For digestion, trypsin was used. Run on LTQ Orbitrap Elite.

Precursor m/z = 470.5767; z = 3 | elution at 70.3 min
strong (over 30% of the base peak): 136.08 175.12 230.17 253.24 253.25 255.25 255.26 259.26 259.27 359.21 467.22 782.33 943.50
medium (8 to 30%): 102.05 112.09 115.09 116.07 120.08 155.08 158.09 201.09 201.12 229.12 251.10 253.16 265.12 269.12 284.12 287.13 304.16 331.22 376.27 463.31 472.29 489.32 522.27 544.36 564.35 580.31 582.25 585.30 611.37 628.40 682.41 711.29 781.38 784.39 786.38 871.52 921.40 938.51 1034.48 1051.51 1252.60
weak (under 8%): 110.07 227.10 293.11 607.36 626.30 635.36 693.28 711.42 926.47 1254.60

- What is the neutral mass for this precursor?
  1408.708 Da, the result of (m/z minus 1.00728) times 3.

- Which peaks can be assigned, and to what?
  112.09 is R-NH3 immonium, 136.08 is Y immonium, 158.09 is y1-NH3, 175.12 is y1, 230.17 is tag ion, 287.13 is y2-NH3, 304.16 is y2, 331.22 is a1, 359.21 is b1, 467.22 is y3, 472.29 is b2, 582.25 is y4, 611.37 is b3-NH3, 628.40 is b3, 682.41 is b4-NH3, 693.28 is y5-H2O, 711.29 is y5, 782.33 is y6, 921.40 is y7-NH3, 926.47 is b6-NH3, 943.50 is b6, 1034.48 is y8-NH3, 1051.51 is y8

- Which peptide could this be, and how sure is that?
  (tmt)-ELRAEDYER
Confidence: high, 99%
Next best: none close

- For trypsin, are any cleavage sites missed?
  1, C-terminal to R3.

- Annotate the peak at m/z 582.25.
  For m/z 582.25, the assignment is y4: the last 4 residues (DYER), charge 1+.